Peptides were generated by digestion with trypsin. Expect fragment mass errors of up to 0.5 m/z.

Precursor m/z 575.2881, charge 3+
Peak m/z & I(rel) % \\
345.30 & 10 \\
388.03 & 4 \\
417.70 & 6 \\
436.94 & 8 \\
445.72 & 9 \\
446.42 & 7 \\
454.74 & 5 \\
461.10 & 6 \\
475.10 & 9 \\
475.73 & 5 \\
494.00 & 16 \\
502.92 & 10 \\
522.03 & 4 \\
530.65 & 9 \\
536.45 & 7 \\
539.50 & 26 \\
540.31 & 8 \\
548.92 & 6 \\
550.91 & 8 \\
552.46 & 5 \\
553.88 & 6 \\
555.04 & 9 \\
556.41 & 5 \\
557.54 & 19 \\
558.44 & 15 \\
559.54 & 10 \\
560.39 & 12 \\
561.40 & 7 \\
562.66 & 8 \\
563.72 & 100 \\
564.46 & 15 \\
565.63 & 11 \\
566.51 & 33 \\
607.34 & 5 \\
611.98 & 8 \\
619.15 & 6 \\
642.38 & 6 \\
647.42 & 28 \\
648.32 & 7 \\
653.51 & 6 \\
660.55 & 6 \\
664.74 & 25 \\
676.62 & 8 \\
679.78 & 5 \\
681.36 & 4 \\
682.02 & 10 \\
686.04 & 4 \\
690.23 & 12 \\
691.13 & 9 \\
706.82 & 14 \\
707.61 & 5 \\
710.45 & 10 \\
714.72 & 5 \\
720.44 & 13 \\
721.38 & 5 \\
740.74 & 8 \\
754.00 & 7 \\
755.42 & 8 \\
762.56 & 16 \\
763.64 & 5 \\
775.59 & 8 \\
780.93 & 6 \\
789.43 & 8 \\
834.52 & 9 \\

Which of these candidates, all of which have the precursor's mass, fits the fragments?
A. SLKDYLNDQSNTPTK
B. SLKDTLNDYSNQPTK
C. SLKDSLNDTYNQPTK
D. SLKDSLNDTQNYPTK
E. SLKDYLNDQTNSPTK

A, SLKDYLNDQSNTPTK. Matched b and y ions by option: 18 for A, 4 for B, 6 for C, 6 for D and 16 for E.

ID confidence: 99%
Peak assignments:
647.42 → y6
539.50 → b9++
762.56 → y13++
720.44 → b6
560.39 → y5
502.92 → y9++
345.30 → y3
445.72 → y8++
834.52 → b7
775.59 → y7
789.43 → b14++
648.32 → y6 iso1
446.42 → y4
607.34 → b5
721.38 → b6 iso1